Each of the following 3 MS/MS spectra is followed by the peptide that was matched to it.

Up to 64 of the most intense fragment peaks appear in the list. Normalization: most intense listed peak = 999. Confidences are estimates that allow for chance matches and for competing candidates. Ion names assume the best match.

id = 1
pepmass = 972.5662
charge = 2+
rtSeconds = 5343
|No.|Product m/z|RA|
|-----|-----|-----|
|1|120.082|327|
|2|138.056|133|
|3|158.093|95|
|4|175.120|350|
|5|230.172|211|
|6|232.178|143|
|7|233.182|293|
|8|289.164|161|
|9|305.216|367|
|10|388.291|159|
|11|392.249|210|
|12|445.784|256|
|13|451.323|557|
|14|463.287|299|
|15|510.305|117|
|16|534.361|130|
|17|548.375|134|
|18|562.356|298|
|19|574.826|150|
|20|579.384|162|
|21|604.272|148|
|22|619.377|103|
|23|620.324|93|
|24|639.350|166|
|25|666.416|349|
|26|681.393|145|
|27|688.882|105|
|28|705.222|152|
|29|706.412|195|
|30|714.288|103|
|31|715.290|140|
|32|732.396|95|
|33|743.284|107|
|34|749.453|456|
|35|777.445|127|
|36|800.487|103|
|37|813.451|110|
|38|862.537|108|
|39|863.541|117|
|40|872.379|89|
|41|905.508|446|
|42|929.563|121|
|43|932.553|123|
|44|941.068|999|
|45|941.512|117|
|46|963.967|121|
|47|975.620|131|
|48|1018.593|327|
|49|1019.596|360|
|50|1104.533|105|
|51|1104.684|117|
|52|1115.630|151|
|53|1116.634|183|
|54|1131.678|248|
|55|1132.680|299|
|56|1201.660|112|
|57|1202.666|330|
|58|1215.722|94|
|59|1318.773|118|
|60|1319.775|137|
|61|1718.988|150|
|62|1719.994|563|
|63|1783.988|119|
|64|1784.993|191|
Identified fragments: 451.323 (y1), 579.384 (y2), 666.416 (y3), 813.451 (y4), 392.249 (b1), 463.287 (b2), 562.356 (b3), 619.377 (b4), 706.412 (b5), 777.445 (b6), 905.508 (b7), 1018.593 (b8), 1131.678 (b9), 862.537 (y5-CH4SO), 975.620 (y6-CH4SO), 1318.773 (y10-CH4SO), 534.361 (a3), 749.453 (a6), 305.216 (whole tag), 863.541 (y5-CH4SO isotope), 1019.596 (b8 isotope), 1132.680 (b9 isotope), 1319.775 (y10-CH4SO isotope)
Interpretation: [TMTpro]-SAVGSAQLLM[Oxidation]SQK[TMTpro] - 99%
Formula: C71[13C]14H148N18[15N]4O26S
Theoretical neutral mass: 1943.1007 Da
Precursor error: +8.8 ppm
Cleavages seen: 12 of 12
Precursor neutral mass: 1943.118 Da

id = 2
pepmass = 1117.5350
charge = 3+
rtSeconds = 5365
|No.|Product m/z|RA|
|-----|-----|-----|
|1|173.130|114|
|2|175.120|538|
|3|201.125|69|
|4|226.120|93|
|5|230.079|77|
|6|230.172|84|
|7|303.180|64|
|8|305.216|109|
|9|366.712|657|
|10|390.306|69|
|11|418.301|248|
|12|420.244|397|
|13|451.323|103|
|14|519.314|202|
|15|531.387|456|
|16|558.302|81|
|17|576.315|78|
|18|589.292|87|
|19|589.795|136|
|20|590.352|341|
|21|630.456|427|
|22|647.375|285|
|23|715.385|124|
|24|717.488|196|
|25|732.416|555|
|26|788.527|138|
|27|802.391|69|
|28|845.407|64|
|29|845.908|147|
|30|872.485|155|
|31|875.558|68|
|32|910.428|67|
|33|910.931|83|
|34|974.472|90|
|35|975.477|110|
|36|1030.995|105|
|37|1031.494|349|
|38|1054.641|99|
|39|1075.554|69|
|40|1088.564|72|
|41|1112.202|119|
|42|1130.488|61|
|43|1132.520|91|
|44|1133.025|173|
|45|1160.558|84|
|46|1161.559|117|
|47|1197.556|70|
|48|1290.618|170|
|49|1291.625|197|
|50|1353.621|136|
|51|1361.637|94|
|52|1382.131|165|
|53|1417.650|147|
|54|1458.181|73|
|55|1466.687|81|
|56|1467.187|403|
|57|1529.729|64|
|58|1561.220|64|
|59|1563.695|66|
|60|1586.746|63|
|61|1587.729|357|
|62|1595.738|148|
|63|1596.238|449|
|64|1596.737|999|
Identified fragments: 175.120 (y1), 732.416 (y7), 366.712 (y7++), 589.292 (y11++), 845.407 (y17++), 1030.995 (y20++), 420.244 (b1), 519.314 (b2), 590.352 (b3), 647.375 (b4), 872.485 (b6), 1088.564 (b8), 1290.618 (b10), 715.385 (y7-NH3), 974.472 (y10-NH3), 1160.558 (y11-NH3), 226.120 (internal-AGP), 230.079 (internal-GDG), 305.216 (whole tag), 975.477 (y10-NH3 isotope), 1161.559 (y11-NH3 isotope), 1291.625 (b10 isotope)
Interpretation: [TMTpro]-DVAGPQSESDLEESGPAAEWSGDGSGSLRR - 90%
Formula: C132[13C]7H217N39[15N]2O55
Theoretical neutral mass: 3349.5619 Da
Precursor error: +6.3 ppm
Cleavages seen: 11 of 29
Precursor neutral mass: 3349.583 Da

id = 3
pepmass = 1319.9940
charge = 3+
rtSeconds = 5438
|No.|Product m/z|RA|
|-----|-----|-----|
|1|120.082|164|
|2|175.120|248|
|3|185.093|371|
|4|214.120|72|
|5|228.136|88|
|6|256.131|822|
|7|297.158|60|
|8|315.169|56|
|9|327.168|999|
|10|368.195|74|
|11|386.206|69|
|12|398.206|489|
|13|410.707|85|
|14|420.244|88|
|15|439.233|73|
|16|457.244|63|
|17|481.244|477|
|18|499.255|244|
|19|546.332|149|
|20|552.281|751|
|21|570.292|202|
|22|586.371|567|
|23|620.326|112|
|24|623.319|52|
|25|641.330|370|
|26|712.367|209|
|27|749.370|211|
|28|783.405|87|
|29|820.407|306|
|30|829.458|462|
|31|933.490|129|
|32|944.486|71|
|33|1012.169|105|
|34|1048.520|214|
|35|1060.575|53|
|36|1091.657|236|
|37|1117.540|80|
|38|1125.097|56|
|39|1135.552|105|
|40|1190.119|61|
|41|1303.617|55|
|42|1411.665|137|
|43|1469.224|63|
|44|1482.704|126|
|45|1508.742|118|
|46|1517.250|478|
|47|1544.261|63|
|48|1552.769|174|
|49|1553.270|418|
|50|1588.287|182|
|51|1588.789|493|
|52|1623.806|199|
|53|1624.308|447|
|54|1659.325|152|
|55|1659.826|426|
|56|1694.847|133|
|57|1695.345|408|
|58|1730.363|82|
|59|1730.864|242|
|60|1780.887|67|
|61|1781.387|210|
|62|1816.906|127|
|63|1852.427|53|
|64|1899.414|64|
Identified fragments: 175.120 (y1), 586.371 (y5), 829.458 (y7), 944.486 (y8), 1060.575 (y15++), 1125.097 (y16++), 1517.250 (y26++), 1552.769 (y27++), 1588.287 (y28++), 1623.806 (y29++), 1659.325 (y30++), 1694.847 (y31++), 1730.363 (y32++), 1780.887 (y33++), 185.093 (b2), 256.131 (b3), 327.168 (b4), 398.206 (b5), 499.255 (b6), 570.292 (b7), 641.330 (b8), 712.367 (b9), 783.405 (b10), 1508.742 (y26-NH3++), 1544.261 (y27-NH3++), 481.244 (b6-H2O), 552.281 (b7-H2O), 623.319 (b8-H2O), 228.136 (a3), 214.120 (internal-AAA), 315.169 (internal-AAAT), 1553.270 (y27++ isotope), 1588.789 (y28++ isotope), 1624.308 (y29++ isotope), 1659.826 (y30++ isotope), 1695.345 (y31++ isotope), 1730.864 (y32++ isotope), 1781.387 (y33++ isotope)
Interpretation: [Acetyl]-AAAAATAAAAAAPSGGGGGGEEERLEEK[TMTpro]SEDQDLQGLR - 90%
Formula: C156[13C]7H266N48[15N]2O64
Theoretical neutral mass: 3956.9272 Da
Precursor error: +8.3 ppm
Cleavages seen: 17 of 37
Precursor neutral mass: 3956.960 Da

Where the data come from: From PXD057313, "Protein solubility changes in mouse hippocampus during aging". The biological material was derived from Mus musculus. The study examines how protein solubility changes in the mouse hippocampus during aging, profiling soluble and insoluble protein fractions. Samples from different ages and fractions were labelled with 18-plex TMT, pooled, and fractionated by basic pH reverse phase chromatography, so each run holds all conditions. The sample: run type: fraction series; material: hippocampus; fraction: 10. The proteins had been digested by trypsin. Instrument used: Orbitrap Exploris 480. Fragmentation used: HCD.